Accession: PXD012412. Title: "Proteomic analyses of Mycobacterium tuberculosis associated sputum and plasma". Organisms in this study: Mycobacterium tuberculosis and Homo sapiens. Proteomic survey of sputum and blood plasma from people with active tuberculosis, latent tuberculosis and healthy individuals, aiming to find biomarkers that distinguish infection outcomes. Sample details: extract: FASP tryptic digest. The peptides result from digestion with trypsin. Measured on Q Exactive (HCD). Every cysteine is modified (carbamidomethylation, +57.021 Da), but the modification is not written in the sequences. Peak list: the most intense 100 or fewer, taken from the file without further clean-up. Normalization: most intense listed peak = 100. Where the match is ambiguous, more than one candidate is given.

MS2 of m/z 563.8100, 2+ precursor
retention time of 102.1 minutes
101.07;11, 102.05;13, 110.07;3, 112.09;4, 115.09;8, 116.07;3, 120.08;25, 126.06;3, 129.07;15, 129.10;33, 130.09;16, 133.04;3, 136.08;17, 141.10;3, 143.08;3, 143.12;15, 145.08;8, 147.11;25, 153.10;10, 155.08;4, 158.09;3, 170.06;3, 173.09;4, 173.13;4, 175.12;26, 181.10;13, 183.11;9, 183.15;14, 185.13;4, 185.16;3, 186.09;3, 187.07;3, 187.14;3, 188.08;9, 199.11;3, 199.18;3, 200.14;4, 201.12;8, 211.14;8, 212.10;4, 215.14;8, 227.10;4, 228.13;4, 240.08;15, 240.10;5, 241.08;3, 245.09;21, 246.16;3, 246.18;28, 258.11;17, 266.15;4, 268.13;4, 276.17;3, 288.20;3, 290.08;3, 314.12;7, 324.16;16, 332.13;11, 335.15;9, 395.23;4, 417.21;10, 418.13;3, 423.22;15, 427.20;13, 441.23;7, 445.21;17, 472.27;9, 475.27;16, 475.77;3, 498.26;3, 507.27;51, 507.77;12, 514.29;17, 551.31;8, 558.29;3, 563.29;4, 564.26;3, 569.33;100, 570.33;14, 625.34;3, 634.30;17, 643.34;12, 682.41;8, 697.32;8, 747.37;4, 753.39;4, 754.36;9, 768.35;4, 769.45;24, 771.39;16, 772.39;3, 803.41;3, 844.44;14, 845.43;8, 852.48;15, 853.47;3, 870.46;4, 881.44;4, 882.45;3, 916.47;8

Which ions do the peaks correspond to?
102.05 imm(E) | 129.10 y1-18 | 130.09 y1-17 | 147.11 y1 | 183.15 a2 | 211.14 b2 | 246.18 y2 | 276.17 y5-18^2+ | 314.12 internal PM[Oxidation]S-18 | 324.16 internal PPE | 332.13 internal PM[Oxidation]S | 395.23 internal SIPP | 417.21 a4 | 423.22 internal PPEV | 427.20 b4-18 | 445.21 b4 | 472.27 y4 | 475.27 y9-64^2+ | 475.77 y9-64^2+ isotope | 498.26 y9-18^2+ | 507.27 y9^2+ | 507.77 y9^2+ isotope | 551.31 y5-18 | 558.29 b5 | 569.33 y5 | 570.33 y5 isotope | 682.41 y6 | 769.45 y7 | 852.48 y8-64 | 853.47 y8-64 isotope | 881.44 b8 | 916.47 y8

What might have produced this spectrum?
IPM[Oxidation]SIPPEVK
Confidence: high, 99%
Next best: none

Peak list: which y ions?
y1, y2, y4, y5, y6, y7, y8 and y9.

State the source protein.
Alpha-1-antitrypsin (SERPINA1, P01009, Homo sapiens), residues 380 to 389.

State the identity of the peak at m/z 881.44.
The signal at m/z 881.44 is annotated b8: the first 8 residues (IPMSIPPE), charge 1+.